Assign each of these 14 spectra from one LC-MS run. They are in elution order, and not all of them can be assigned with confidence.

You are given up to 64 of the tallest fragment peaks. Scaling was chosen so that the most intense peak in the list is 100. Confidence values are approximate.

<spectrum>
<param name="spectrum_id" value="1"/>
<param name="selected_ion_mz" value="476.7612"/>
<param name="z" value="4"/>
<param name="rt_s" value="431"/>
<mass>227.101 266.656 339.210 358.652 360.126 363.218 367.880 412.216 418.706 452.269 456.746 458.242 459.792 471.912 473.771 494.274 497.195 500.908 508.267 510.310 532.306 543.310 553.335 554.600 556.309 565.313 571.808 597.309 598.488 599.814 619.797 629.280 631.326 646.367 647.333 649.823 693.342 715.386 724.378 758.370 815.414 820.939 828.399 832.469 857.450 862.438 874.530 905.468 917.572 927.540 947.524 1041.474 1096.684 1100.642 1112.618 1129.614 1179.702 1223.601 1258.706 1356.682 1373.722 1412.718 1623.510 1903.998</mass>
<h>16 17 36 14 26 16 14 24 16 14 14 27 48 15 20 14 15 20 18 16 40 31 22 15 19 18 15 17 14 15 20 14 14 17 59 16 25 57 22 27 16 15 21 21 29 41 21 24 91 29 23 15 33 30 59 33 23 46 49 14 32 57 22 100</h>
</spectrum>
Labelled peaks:
532.306  y5
266.656  y5 2+
647.333  y6 +D
862.438  y8 +SQ
1129.614  b10
565.313  b10 2+
458.242  b12 3+ +QD
715.386  b13 2+ +G
758.370  y7-NH3
1223.601  y12-H2O
927.540  b8-H2O
1112.618  b10-NH3
556.309  b10-H2O 2+
1412.718  b13-NH3
1903.998  prec
Call: RRPRPPNAPSQDGKEAK (90%)
PTMs: none | Error: +1.1 ppm | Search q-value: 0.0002

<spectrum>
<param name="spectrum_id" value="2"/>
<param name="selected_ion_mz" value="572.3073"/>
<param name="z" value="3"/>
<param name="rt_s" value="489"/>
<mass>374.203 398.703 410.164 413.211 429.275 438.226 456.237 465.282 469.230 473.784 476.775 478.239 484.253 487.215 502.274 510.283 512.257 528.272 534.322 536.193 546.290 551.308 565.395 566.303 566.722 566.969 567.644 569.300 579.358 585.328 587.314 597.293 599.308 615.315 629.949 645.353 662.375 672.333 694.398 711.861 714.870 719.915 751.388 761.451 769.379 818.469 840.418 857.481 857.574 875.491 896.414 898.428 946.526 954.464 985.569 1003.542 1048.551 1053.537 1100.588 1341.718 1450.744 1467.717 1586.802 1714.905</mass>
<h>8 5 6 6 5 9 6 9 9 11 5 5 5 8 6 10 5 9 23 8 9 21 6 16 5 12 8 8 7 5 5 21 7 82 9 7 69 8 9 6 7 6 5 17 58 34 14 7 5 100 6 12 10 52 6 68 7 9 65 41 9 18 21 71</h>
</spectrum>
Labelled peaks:
534.322  y5
662.375  y6 +Q
761.451  y7 +V
818.469  y8 +G
875.491  y9 +G
946.526  y10 +A
1003.542  y11 +G
502.274  y11 2+
1100.588  y12 +P
1341.718  y15 +PGS
714.870  y16 2+ +S
1586.802  y18 +TG
374.203  b4
528.272  b6 +PG
615.315  b7 +S
769.379  b9 +PG
840.418  b10 +A
954.464  b12 +GG
1053.537  b13 +V
429.275  y4-H2O
645.353  y6-NH3
857.481  y9-H2O
585.328  y13-H2O 2+
597.293  b7-H2O
751.388  b9-H2O
469.230  b12-NH3 2+
711.861  b17-H2O 2+
587.314  a7
566.303  prec-H2O 3+
1714.905  prec
Call: KTGSPGSPGAGGVQSTAKK (99%)
PTMs: none | Error: -0.5 ppm | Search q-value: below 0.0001

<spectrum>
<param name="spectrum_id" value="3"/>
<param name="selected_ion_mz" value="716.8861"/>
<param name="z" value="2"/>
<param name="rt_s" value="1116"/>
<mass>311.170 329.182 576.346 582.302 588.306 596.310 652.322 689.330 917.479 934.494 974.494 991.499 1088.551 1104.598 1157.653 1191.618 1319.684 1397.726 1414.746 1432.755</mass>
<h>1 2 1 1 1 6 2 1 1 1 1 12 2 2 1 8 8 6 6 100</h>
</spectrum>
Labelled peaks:
934.494  y8
991.499  y9 +G
1104.598  y10 +L
1191.618  y11 +S
596.310  y11 2+
1319.684  y12 +Q
329.182  b3 +LQS
974.494  y9-NH3
311.170  b3-H2O
1432.755  prec
Call: LQSLGTEKETAQK (90%)
PTMs: none | Error: +0.5 ppm | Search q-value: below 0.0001

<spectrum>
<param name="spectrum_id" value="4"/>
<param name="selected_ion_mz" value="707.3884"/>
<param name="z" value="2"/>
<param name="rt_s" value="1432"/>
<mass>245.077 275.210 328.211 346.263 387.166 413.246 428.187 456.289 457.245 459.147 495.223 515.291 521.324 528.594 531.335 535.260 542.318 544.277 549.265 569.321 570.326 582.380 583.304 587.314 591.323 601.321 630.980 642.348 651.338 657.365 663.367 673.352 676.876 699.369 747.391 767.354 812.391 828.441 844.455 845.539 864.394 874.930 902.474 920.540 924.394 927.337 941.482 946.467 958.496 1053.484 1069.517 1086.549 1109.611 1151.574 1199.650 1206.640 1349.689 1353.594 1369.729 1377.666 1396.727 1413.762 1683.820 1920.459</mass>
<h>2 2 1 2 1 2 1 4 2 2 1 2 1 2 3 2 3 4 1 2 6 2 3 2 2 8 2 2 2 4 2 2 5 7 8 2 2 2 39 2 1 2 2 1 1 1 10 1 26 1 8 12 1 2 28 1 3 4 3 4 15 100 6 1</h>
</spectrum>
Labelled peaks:
275.210  y2 +KK
531.335  y4 +QQ
747.391  y6 +TD
844.455  y7 +P
958.496  y8 +N
1086.549  y9 +Q
1199.650  y10 +I
456.289  b4
570.326  b5 +N
941.482  y8-NH3
1069.517  y9-NH3
535.260  y9-NH3 2+
591.323  y10-H2O 2+
Call: TIIQNPTDQQKK (99%)
PTMs: none | Error: -0.1 ppm | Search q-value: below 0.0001

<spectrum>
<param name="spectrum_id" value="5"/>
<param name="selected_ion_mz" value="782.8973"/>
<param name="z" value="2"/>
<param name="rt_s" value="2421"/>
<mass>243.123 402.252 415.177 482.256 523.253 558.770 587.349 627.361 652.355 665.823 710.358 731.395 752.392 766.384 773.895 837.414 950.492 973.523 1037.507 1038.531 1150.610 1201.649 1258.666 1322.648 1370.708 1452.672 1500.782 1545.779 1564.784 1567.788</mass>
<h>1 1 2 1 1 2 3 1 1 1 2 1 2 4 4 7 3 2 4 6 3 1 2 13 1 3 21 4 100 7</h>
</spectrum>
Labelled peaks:
523.253  y5
766.384  y7 +DK
837.414  y8 +A
950.492  y9 +L
1150.610  y11 +LS
1322.648  y13 +GD
415.177  b4
587.349  y6-CH4SO
973.523  y10-CH4SO
1258.666  y13-CH4SO
710.358  b7-H2O
665.823  b13-NH3 2+
773.895  prec-H2O 2+
1564.784  prec
Call: LEGDLSLADKGM(ox)TAK (90%)
PTMs: oxidation on M12 | Error: -0.9 ppm | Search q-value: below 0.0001

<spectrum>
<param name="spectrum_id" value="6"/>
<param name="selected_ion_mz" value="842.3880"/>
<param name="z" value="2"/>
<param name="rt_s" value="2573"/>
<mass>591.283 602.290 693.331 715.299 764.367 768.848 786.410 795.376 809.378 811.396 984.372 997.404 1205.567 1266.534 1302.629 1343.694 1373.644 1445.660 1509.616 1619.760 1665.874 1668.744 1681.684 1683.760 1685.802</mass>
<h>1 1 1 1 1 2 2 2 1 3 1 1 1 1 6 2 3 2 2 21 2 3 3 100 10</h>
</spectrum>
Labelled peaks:
1205.567  y12
1302.629  y13 +P
768.848  y15 2+ +SM(ox)
1266.534  b12
1683.760  prec
Call: FSM(ox)PGFKGEGPDGDVK (90%)
PTMs: oxidation on M3 | Error: +0.3 ppm | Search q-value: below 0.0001

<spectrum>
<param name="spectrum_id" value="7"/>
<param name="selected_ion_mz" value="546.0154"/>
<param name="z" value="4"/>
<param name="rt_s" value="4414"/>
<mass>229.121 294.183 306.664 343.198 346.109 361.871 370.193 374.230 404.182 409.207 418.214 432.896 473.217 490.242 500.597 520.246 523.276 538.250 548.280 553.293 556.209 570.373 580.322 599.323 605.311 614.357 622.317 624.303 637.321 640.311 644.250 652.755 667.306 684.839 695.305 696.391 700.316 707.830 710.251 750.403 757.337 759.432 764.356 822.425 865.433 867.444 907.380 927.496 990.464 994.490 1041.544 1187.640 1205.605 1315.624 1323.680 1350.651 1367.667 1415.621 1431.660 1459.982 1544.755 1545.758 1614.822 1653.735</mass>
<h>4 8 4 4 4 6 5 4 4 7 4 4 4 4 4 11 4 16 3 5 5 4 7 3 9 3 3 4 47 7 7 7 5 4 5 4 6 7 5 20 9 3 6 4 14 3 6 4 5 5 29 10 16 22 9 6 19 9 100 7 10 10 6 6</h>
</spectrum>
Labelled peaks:
294.183  y2 +FK
409.207  y3 +D
538.250  y4 +E
637.321  y5 +V
750.403  y6 +L
865.433  y7 +D
927.496  b8
1041.544  b9 +N
1431.660  b12 +M(ox)QD
1544.755  b13 +L
822.425  b14 2+ +V
520.246  y4-H2O
640.311  b6-H2O
1367.667  b12-CH4SO
707.830  b12-NH3 2+
764.356  b13-NH3 2+
1545.758  b13 13C
Call: GRLDSELRNM(ox)QDLVEDFK (90%)
PTMs: oxidation on M10 | Error: -9.5 ppm | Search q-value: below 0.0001

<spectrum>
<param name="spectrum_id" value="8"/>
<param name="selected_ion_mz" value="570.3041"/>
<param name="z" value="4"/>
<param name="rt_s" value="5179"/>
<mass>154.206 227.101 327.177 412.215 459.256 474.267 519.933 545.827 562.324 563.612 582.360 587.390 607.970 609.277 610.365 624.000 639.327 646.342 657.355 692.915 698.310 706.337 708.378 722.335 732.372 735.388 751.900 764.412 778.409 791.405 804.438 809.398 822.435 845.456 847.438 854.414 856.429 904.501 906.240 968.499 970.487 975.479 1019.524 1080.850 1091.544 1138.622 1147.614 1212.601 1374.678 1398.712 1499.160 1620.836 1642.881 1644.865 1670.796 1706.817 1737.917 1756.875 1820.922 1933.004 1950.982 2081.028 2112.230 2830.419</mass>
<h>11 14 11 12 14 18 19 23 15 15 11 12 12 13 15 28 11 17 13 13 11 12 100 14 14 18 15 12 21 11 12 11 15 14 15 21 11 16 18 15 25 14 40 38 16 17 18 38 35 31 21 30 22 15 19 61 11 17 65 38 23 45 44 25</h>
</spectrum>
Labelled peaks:
474.267  y4
708.378  y6 +PH
968.499  y8 +LM(ox)
1374.678  y11 +YKD
1706.817  y15
459.256  b4
904.501  y8-CH4SO
1019.524  y9-CH4SO
1147.614  y10-CH4SO
Call: TPFLLSGTSYKDLM(ox)PHDLAR (90%)
PTMs: oxidation on M14 | Error: +17.9 ppm | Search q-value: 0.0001

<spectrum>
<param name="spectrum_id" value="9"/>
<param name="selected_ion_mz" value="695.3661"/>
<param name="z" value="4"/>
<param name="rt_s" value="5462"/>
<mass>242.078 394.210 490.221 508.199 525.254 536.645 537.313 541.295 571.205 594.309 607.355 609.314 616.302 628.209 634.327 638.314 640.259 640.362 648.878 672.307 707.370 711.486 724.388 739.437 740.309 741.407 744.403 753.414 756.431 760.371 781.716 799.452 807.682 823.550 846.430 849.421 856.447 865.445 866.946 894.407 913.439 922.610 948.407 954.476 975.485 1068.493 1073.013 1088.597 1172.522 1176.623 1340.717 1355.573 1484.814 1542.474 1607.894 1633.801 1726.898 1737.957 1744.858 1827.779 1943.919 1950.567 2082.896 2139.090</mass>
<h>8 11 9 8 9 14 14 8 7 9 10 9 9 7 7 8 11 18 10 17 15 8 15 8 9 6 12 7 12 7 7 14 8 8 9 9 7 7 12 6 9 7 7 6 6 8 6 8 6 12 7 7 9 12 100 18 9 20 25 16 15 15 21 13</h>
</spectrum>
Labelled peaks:
823.550  y8
922.610  y9 +V
1607.894  y15
536.645  y15 3+
2139.090  y20
541.295  b5
640.362  b6 +V
741.407  b7 +T
856.447  b8 +D
724.388  b7-NH3
Call: AQVEIVTDGEEPAEM(ox)IQVLGPKPALK (90%)
PTMs: oxidation on M15 | Error: -6.0 ppm | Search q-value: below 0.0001

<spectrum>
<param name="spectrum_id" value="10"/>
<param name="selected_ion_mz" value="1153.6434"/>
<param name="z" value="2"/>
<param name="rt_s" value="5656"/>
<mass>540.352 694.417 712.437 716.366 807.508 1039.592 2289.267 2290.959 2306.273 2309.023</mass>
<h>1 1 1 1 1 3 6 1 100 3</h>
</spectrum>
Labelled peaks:
716.366  y6
1039.592  y9 +PIL
540.352  b5
712.437  b7 +AT
694.417  b7-H2O
807.508  b8-H2O
2306.273  prec
Call: NKIIAATIENAQPILQIDNAR (60%)

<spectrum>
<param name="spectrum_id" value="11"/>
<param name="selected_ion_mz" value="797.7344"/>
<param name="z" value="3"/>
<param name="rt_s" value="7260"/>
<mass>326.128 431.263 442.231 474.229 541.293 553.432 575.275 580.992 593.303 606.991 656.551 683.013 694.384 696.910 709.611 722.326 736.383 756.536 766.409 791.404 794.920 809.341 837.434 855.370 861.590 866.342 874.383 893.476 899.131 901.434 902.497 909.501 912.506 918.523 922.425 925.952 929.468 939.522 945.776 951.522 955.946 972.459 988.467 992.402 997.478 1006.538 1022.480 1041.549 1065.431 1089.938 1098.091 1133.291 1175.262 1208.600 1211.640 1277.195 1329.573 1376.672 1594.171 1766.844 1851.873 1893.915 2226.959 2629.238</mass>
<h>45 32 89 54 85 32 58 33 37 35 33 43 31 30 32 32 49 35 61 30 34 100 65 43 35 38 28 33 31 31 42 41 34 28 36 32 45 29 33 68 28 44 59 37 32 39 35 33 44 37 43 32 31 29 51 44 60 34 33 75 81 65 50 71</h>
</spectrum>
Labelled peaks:
474.229  y4
575.275  y5 +T
722.326  y6 +M(ox)
809.341  y7 +S
922.425  y8 +L
925.952  y16 2+
442.231  b4
541.293  b5 +V
766.409  b7 +PQ
837.434  b8 +A
Call: VQDVVPQALLDQYLSM(ox)TDPSR (90%)
PTMs: oxidation on M16 | Error: +1.1 ppm | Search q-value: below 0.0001

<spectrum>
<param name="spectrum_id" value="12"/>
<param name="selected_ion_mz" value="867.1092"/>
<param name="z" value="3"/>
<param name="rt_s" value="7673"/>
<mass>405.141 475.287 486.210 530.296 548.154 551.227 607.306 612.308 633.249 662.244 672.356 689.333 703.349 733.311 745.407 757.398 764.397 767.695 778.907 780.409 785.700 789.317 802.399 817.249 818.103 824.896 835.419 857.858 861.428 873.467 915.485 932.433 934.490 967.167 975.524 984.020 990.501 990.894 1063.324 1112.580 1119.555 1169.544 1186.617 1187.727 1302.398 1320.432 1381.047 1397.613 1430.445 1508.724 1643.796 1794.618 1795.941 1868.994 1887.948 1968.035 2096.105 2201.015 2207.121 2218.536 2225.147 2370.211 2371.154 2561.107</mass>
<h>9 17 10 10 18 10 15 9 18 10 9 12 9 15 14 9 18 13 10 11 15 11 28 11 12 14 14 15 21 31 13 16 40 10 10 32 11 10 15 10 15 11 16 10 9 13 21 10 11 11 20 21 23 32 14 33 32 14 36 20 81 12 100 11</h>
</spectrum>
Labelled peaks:
475.287  y8 2+
934.490  y16 2+
984.020  y17 2+ +V
2096.105  y18 +E
1112.580  y19 2+ +Q
2371.154  y20 +M(ox)
633.249  b5
975.524  y17-NH3 2+
2207.121  y19-NH3
486.210  b4-H2O
861.428  prec-NH3 3+
405.141  int(M(ox)QE)
Call: EVM(ox)QEVAQLSQFDEELYKVIGK (90%)
PTMs: oxidation on M3 | Error: +6.6 ppm | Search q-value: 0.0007

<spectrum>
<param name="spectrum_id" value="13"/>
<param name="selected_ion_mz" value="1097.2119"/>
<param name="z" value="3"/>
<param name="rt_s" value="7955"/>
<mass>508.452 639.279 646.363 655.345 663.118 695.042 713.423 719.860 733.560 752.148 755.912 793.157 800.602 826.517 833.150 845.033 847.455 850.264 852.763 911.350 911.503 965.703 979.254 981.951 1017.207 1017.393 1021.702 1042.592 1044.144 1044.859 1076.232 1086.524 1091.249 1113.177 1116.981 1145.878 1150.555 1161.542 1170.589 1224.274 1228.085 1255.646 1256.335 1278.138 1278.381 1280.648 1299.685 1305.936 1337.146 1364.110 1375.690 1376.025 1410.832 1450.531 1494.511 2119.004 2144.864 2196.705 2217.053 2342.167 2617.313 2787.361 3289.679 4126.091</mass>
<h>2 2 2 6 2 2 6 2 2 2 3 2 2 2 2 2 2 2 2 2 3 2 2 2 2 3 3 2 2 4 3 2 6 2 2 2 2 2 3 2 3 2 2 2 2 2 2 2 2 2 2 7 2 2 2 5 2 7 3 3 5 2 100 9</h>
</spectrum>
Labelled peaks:
713.423  y7
826.517  y8 +I
1042.592  y10 +ES
1299.685  y12 +QE
847.455  y16 2+
911.503  y17 2+ +K
2617.313  y23
2119.004  b18
2787.361  b24
655.345  b6-H2O
Call: ELLM(ox)GIFEM(ox)GWEKPSPIQEESIPIALSGR (90%)
PTMs: oxidation on M4 and oxidation on M9 | Error: -8.3 ppm | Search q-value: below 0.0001

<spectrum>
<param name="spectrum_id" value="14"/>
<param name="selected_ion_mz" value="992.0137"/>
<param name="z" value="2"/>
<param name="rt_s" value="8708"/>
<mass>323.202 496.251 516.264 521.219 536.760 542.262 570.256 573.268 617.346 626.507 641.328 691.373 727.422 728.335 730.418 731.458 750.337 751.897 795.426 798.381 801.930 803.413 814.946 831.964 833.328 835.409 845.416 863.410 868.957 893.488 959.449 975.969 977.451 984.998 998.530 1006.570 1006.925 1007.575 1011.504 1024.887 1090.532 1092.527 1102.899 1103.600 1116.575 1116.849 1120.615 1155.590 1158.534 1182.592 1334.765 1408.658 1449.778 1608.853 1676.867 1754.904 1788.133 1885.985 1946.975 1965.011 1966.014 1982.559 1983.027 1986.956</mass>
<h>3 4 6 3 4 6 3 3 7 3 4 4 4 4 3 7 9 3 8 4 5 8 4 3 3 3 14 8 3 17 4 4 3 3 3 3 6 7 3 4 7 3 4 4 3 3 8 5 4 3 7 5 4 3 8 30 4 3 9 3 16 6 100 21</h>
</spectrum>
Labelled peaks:
617.346  y5
730.418  y6 +L
893.488  y7 +Y
1006.570  y8 +I
1120.615  y9 +N
1334.765  y11 +TL
1449.778  y12 +D
1754.904  y15 +FGT
750.337  b7
863.410  b8 +L
977.451  b9 +N
1090.532  b10 +I
1103.600  y9-NH3
795.426  y14-H2O 2+
868.957  y15-H2O 2+
959.449  b9-H2O
835.409  a8
1983.027  prec
521.219  int(YLDE)
Call: VEFGTDTLNIYLDELIK (99%)
PTMs: none | Error: -6.0 ppm | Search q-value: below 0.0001

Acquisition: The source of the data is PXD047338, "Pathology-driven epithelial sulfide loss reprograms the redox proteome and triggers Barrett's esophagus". Sample source (organism): Homo sapiens. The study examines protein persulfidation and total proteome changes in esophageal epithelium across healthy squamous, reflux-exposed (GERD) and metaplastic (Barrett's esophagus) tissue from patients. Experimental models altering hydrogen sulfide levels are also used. The sample: material: esophageal biopsy. The protein sample was treated with trypsin for digestion. Acquired on timsTOF Pro 2.